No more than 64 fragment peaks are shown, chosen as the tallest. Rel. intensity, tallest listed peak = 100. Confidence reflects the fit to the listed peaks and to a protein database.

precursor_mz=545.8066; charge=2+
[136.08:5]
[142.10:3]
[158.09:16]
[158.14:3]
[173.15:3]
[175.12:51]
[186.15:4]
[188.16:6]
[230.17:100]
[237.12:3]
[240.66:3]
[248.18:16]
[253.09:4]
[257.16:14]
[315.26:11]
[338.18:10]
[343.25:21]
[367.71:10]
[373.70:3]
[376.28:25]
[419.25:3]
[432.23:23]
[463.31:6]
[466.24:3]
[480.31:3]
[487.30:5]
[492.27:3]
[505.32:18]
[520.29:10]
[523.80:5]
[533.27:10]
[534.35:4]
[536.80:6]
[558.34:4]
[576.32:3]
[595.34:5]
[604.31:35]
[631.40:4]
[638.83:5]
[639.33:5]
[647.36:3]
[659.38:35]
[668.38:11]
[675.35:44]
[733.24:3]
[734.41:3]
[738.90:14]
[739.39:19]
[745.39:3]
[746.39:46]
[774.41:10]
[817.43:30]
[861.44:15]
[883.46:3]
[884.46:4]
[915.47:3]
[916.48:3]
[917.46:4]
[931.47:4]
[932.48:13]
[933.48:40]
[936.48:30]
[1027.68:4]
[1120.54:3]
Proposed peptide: (+229.16)-SDTAAAAVR (confidence 99%)
Intensity explained: 53%
Bonds covered: 8 of 8
Source protein: Ubiquitin-like modifier-activating enzyme 1 (UBA1, P22314)
Measured neutral mass: 1089.599 Da
Order not fixed by the main ion series: none
Peak assignments: {"y1-NH3": 158.09, "y1": 175.12, "whole tag": 230.17, "y2-NH3": 257.16, "b2": 432.23, "y5": 487.30, "b3": 533.27, "parent-H2O 2+": 536.80, "y6": 558.34, "a4": 576.32, "b4": 604.31, "a5": 647.36, "y7": 659.38, "b5": 675.35, "b6": 746.39, "y8": 774.41, "b7": 817.43}

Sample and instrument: The sample was sourced from Homo sapiens. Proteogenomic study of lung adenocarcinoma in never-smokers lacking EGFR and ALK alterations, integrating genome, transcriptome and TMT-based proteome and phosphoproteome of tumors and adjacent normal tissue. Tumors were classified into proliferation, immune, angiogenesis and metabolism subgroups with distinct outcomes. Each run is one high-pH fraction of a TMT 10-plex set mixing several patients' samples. Proteolytic enzyme: trypsin. Instrument: Q Exactive; fragmentation: HCD.